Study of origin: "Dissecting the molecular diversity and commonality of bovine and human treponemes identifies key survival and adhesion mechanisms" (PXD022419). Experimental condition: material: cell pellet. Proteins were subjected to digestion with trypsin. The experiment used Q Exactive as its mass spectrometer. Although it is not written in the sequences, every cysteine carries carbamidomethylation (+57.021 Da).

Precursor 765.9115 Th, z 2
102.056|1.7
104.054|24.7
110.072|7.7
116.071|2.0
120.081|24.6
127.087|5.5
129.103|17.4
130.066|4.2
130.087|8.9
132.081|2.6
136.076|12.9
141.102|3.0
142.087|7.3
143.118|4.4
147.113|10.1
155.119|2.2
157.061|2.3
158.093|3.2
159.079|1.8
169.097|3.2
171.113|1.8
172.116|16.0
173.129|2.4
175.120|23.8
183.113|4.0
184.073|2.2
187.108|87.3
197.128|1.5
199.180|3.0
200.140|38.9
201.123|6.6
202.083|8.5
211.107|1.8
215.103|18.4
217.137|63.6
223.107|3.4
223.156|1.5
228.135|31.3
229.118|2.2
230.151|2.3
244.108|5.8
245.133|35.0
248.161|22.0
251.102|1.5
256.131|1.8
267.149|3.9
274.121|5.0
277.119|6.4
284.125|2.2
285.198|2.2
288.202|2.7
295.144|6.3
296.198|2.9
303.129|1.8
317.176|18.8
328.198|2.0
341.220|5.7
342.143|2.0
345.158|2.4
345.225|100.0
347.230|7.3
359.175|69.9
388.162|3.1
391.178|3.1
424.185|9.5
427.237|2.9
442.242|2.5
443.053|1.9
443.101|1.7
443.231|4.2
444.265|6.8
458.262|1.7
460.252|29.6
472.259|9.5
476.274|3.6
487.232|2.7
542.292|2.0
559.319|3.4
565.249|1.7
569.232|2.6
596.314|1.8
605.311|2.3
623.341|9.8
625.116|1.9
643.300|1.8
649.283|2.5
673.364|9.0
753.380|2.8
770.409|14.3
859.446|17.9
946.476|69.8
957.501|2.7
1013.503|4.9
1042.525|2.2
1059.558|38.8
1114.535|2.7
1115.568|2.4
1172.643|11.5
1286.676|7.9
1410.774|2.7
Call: MLNIISWNVN(+0.98)GIR
Conf.: firm, 99%
Precursor mass error: +3.9 ppm | Bonds covered: 11 of 12 | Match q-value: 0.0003 | Order taken from the database: M1-L2
Peaks accounted for:
- imm(M), 104.05
- int. GI-CO, 143.12
- y1-NH3, 158.09
- int. GI, 171.11
- int. IS-CO, 173.13
- y1, 175.12
- int. IS-H2O, 183.11
- int. VN(+0.98)-CO, 187.11
- int. LN-CO, 200.14
- int. IS, 201.12
- int. VN(+0.98), 215.10
- a2, 217.14
- int. LN, 228.14
- b2, 245.13
- int. SW, 274.12
- y2, 288.20
- y3-NH3, 328.20
- int. LNI, 341.22
- y3, 345.23
- b3, 359.18
- int. SWN, 388.16
- y4-H2O, 442.24
- y4-NH3, 443.23
- a4, 444.27
- y4, 460.25
- b4, 472.26
- int. SWNV, 487.23
- y5-NH3, 542.29
- y5, 559.32
- y6, 673.36
- y7, 859.45
- y8, 946.48
- y9-NH3, 1042.53
- y9, 1059.56
- y10, 1172.64
- y11, 1286.68